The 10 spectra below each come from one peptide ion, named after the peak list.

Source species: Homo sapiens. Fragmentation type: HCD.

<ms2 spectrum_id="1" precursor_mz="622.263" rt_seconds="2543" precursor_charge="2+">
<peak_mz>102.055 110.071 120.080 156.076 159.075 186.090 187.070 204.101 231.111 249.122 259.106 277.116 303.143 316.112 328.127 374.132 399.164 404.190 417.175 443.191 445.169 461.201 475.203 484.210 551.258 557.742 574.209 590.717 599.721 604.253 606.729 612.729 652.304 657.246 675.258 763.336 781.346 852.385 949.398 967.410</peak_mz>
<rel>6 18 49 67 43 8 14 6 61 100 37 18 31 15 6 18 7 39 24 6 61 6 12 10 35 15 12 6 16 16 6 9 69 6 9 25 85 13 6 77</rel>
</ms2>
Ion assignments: a1+ = 102.055, imm(H) = 110.071, imm(F) = 120.080, y1+ = 156.076, int. N[Deamidated]A-CO = 159.075, int. N[Deamidated]A = 187.070, a2+ = 249.122, b2-H2O+ = 259.106, b2+ = 277.116, y2+ = 303.143, int. N[Deamidated]AE = 316.112, b3-H2O+ = 374.132, y3+ = 404.190, b4-H2O+ = 445.169, y8-H2O++ = 475.203, y8++ = 484.210, y4+ = 551.258, y9++ = 557.742, b5-H2O+ = 574.209, y5+ = 652.304, b6-H2O+ = 675.258, y6-H2O+ = 763.336, y6+ = 781.346, y7+ = 852.385, y8-H2O+ = 949.398, y8+ = 967.410
Suggested sequence: EFN[Deamidated]AETFTFH
Confidence: 99%
Also possible: none close
Explained intensity: 83%
From protein: Albumin (ALB, P02768)
Precursor neutral mass: 1242.511 Da
Residues the ladder does not order: none

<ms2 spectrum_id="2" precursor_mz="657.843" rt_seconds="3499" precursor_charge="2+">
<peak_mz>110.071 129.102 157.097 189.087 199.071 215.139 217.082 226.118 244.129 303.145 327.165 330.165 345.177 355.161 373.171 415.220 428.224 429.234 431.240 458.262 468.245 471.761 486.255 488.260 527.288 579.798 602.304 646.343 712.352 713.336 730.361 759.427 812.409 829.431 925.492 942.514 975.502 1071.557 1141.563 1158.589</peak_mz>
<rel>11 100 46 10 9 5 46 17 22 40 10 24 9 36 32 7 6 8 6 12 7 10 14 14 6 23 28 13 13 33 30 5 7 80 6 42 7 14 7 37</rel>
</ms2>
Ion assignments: imm(H) = 110.071, a2+ = 129.102, b2+ = 157.097, int. SE-CO = 189.087, int. SE-H2O = 199.071, int. SE = 217.082, b3-H2O+ = 226.118, b3+ = 244.129, y2+ = 303.145, int. SEI = 330.165, a4+ = 345.177, b4-H2O+ = 355.161, b4+ = 373.171, y7++ = 415.220, int. QNGK = 428.224, int. VSEI = 429.234, y3+ = 431.240, a5+ = 458.262, b5-H2O+ = 468.245, y8++ = 471.761, b5+ = 486.255, y4+ = 488.260, y10++ = 579.798, y5+ = 602.304, y6-NH3+ = 713.336, y6+ = 730.361, y7-NH3+ = 812.409, y7+ = 829.431, y8-NH3+ = 925.492, y8+ = 942.514, y9+ = 1071.557, y10-NH3+ = 1141.563, y10+ = 1158.589
Suggested sequence: GVSEIVQNGKHF
Confidence: 99%
Also possible: none close
Explained intensity: 93%
From protein: Fatty acid-binding protein, liver (FABP1, P07148)
Precursor neutral mass: 1313.671 Da
Residues the ladder does not order: G1-V2, H11-F12

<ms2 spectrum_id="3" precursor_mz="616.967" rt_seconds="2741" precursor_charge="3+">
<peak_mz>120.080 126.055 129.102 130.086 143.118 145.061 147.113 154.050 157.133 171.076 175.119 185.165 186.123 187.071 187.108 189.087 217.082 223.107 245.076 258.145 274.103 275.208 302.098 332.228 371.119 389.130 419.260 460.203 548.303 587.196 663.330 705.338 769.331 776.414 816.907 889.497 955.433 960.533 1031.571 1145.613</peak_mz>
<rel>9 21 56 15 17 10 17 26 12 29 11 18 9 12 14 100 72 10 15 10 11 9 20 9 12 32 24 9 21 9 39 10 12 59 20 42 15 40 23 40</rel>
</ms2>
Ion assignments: y1-H2O+ = 129.102, y1-NH3+ = 130.086, int. SG = 145.061, y1+ = 147.113, int. GK = 186.123, int. GE = 187.071, a2+ = 189.087, b2+ = 217.082, int. ED = 245.076, int. ESG = 274.103, y2+ = 275.208, int. GED = 302.098, y3+ = 332.228, int. SGED = 389.130, y4+ = 419.260, y5+ = 548.303, b6-H2O+ = 587.196, y6+ = 663.330, y7+ = 776.414, y16++ = 816.907, y8+ = 889.497, y9+ = 960.533, y10+ = 1031.571, y11+ = 1145.613
Suggested sequence: SESGEDVNAAILDESGKK
Confidence: 99%
Also possible: none close
Explained intensity: 75%
From protein: Protein disulfide-isomerase A4 (PDIA4, P13667)
Precursor neutral mass: 1847.879 Da
Residues the ladder does not order: S1-E2, S3-V7

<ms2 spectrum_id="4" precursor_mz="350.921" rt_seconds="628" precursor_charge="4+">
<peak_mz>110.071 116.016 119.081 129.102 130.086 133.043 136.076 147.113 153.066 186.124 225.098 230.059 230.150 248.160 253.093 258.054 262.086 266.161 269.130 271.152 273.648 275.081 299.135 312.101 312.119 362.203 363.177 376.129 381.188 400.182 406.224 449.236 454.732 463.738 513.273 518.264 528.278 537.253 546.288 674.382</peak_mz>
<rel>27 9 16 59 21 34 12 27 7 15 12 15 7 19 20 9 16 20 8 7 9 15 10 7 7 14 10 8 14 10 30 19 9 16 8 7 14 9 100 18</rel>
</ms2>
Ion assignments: imm(H) = 110.071, y1-H2O+ = 129.102, y1-NH3+ = 130.086, imm(C(cam)) = 133.043, y1+ = 147.113, int. DH-CO = 225.098, y2-H2O+ = 230.150, y2+ = 248.160, int. DH = 253.093, b2+ = 262.086, int. HK = 266.161, y7+++ = 271.152, y5++ = 273.648, int. C[Carbamidomethyl]N = 275.081, int. PSN = 299.135, y3+ = 362.203, b3+ = 376.129, int. DHK = 381.188, int. PSNT = 400.182, y7++ = 406.224, y4+ = 449.236, y8-H2O++ = 454.732, y8++ = 463.738, y9++ = 513.273, y5-H2O+ = 528.278, y5+ = 546.288, y6+ = 674.382
Suggested sequence: TC[Carbamidomethyl]NVDHKPSNTK
Confidence: 99%
Also possible: none close
Explained intensity: 81%
Precursor neutral mass: 1399.655 Da
Residues the ladder does not order: T1-C2

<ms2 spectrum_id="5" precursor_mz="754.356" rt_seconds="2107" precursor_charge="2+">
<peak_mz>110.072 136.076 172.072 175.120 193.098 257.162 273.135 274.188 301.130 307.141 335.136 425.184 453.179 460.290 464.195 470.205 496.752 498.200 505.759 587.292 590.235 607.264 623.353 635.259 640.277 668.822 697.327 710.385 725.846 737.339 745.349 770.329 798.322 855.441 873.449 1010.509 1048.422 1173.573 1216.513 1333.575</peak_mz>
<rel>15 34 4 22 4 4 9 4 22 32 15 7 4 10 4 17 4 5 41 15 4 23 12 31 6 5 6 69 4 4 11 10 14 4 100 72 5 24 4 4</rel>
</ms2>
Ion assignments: imm(H) = 110.072, imm(Y) = 136.076, b3+ = 172.072, y1+ = 175.120, y2-NH3+ = 257.162, int. YH-CO = 273.135, y2+ = 274.188, int. YH = 301.130, a4+ = 307.141, b4+ = 335.136, y4+ = 460.290, int. YYH = 464.195, a5+ = 470.205, y8-H2O++ = 496.752, b5+ = 498.200, y8++ = 505.759, y9++ = 587.292, a6+ = 607.264, y5+ = 623.353, b6+ = 635.259, y10++ = 668.822, y11++ = 697.327, y6+ = 710.385, y12++ = 725.846, prec-H2O++ = 745.349, a7+ = 770.329, b7+ = 798.322, y7-H2O+ = 855.441, y7+ = 873.449, y8+ = 1010.509, b9+ = 1048.422, y9+ = 1173.573, b11-H2O+ = 1216.513
Suggested sequence: GGGYYHYSYSVVR
Confidence: 99%
Also possible: none close
Explained intensity: 95%
From protein: NADH dehydrogenase [ubiquinone] iron-sulfur protein 7, mitochondrial (NDUFS7, O75251)
Precursor neutral mass: 1506.697 Da
Residues the ladder does not order: S10-V11

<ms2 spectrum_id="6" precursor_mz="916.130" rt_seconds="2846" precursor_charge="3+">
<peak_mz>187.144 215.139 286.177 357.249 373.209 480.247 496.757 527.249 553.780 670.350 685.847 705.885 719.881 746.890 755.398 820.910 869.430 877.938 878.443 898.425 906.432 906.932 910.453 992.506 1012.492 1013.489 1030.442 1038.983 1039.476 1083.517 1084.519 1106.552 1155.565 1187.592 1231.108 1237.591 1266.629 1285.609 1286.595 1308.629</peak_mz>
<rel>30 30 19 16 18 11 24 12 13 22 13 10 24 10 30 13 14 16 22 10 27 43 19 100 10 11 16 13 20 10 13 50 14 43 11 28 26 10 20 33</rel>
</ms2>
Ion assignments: y4+ = 480.247, y9++ = 496.757, y10++ = 553.780, b12++ = 670.350, b13++ = 719.881, b14-NH3++ = 746.890, b14++ = 755.398, b15++ = 820.910, b16-NH3++ = 869.430, b16++ = 877.938, b16++ M+1 = 878.443, prec-NH3+++ = 910.453, y9+ = 992.506, y10+ = 1106.552, y11+ = 1237.591, y12+ = 1308.629
Suggested sequence: [Acetyl]-TERLIGDAAKNQVAMNPTNTVFDAK
Confidence: 90%
Also possible: none close
Explained intensity: 49%
From protein: Heat shock cognate 71 kDa protein (HSPA8, P11142)
Precursor neutral mass: 2745.368 Da
Residues the ladder does not order: T1-Q12, P17-V21, F22-K25

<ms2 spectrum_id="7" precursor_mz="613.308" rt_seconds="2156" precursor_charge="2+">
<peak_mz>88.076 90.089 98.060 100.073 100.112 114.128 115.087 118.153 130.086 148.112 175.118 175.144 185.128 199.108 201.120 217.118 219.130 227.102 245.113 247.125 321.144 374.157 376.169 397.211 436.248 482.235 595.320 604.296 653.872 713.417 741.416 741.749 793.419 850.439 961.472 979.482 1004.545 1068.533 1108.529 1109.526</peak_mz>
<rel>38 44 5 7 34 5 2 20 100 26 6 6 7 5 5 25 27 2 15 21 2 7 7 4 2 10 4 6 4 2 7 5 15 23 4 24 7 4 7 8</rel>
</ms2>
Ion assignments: y1-H2O+ = 98.060, y2-H2O+ = 227.102, y2+ = 245.113, y3+ = 374.157, y7++ = 397.211, y7+ = 793.419, y8+ = 850.439, y9-H2O+ = 961.472, y9+ = 979.482, y10-H2O+ = 1108.529, y10-NH3+ = 1109.526
Suggested sequence: VFEGPPKPEEP
Confidence: 99%
Also possible: none close
Explained intensity: 21%
From protein: Neutral cholesterol ester hydrolase 1 (NCEH1, Q6PIU2)
Precursor neutral mass: 1224.601 Da
Residues the ladder does not order: V1-F2, P5-P8, E10-P11

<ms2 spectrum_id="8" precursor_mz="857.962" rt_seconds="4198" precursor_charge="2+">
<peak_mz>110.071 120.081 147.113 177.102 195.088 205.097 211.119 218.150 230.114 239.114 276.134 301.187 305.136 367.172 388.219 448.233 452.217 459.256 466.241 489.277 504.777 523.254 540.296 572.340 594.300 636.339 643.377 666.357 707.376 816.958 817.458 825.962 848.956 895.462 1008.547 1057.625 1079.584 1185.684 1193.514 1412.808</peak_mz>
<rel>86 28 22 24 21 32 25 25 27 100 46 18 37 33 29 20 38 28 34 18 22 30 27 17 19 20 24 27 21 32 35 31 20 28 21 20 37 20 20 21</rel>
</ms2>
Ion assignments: imm(H) = 110.071, y1+ = 147.113, a2+ = 211.119, y2+ = 218.150, int. TQ = 230.114, b2+ = 239.114, y3-CH4SO+ = 301.187, b3+ = 367.172, y4-CH4SO+ = 388.219, b8++ = 448.233, y4+ = 452.217, y5-CH4SO+ = 459.256, b4+ = 466.241, b9++ = 504.777, y5+ = 523.254, b10++ = 540.296, y6-CH4SO+ = 572.340, b5+ = 594.300, y6+ = 636.339, y7-CH4SO+ = 643.377, y7+ = 707.376, prec-CH4SO++ = 825.962, prec-H2O++ = 848.956, b8+ = 895.462, b9+ = 1008.547, y11-CH4SO+ = 1057.625, b10+ = 1079.584, y12-CH4SO+ = 1185.684, y14-CH4SO+ = 1412.808
Suggested sequence: HTQVQSTLLALASM[Oxidation]AK
Confidence: 99%
Also possible: none close
Explained intensity: 73%
From protein: Calponin-1 (CNN1, P51911)
Precursor neutral mass: 1713.909 Da
Residues the ladder does not order: H1-T2, S6-L8, S13-M14

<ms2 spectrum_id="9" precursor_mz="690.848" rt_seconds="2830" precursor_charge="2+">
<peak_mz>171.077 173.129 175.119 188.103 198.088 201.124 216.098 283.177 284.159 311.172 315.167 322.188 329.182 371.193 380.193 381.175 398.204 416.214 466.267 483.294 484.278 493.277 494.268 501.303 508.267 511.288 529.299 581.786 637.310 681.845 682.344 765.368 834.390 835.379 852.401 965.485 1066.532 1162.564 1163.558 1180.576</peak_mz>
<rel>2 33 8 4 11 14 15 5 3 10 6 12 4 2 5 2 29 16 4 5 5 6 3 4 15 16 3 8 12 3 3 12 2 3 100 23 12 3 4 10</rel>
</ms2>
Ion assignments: a2+ = 173.129, y1+ = 175.119, int. NT-CO = 188.103, int. NT-H2O = 198.088, b2+ = 201.124, int. NT = 216.098, int. LNT-H2O = 311.172, b3+ = 315.167, y2+ = 322.188, int. LNT = 329.182, b4-H2O+ = 398.204, b4+ = 416.214, a5+ = 501.303, y3+ = 508.267, b5-H2O+ = 511.288, b5+ = 529.299, y9-H2O++ = 581.786, y4+ = 637.310, prec-H2O++ = 681.845, prec-H2O++ M+1 = 682.344, y5+ = 765.368, y6-H2O+ = 834.390, y6-NH3+ = 835.379, y6+ = 852.401, y7+ = 965.485, y8+ = 1066.532, y9-H2O+ = 1162.564, y9-NH3+ = 1163.558, y9+ = 1180.576
Suggested sequence: SLNTISQEWFR
Confidence: 99%
Also possible: none close
Explained intensity: 90%
From protein: KN motif and ankyrin repeat domain-containing protein 4 (KANK4, Q5T7N3)
Precursor neutral mass: 1379.681 Da
Residues the ladder does not order: S1-L2

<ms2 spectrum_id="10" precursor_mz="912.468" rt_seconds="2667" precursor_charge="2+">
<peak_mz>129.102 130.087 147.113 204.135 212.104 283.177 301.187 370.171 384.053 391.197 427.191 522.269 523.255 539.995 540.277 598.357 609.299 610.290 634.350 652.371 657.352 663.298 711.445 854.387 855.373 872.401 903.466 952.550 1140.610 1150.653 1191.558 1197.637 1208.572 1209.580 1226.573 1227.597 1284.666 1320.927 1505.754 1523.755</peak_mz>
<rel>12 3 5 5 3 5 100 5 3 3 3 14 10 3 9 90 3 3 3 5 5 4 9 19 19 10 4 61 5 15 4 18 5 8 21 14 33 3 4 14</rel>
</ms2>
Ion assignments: y1-H2O+ = 129.102, y1-NH3+ = 130.087, y1+ = 147.113, y2+ = 204.135, int. PN = 212.104, y3-H2O+ = 283.177, y3+ = 301.187, b4+ = 370.171, b5+ = 427.191, b6-H2O+ = 522.269, b6-NH3+ = 523.255, b6+ = 540.277, y6+ = 598.357, b7-H2O+ = 609.299, b7-NH3+ = 610.290, y7+ = 711.445, b10-H2O+ = 854.387, b10-NH3+ = 855.373, b10+ = 872.401, prec-H2O++ = 903.466, y10+ = 952.550, y12+ = 1140.610, y13+ = 1197.637, b14-H2O+ = 1208.572, b14+ = 1226.573, y14+ = 1284.666, b17-H2O+ = 1505.754, b17+ = 1523.755
Suggested sequence: GPNTGLSGGMP[Oxidation]GALPSLPGK
Confidence: 90%
Also possible: GPNTGLSGGM[Oxidation]PGALPSLPGK (confidence 10%)
Explained intensity: 88%
From protein: Mitochondrial import receptor subunit TOM22 homolog (TOMM22, Q9NS69)
Precursor neutral mass: 1822.921 Da
Residues the ladder does not order: G1-T4, G9-M10, P11-A13, P15-L17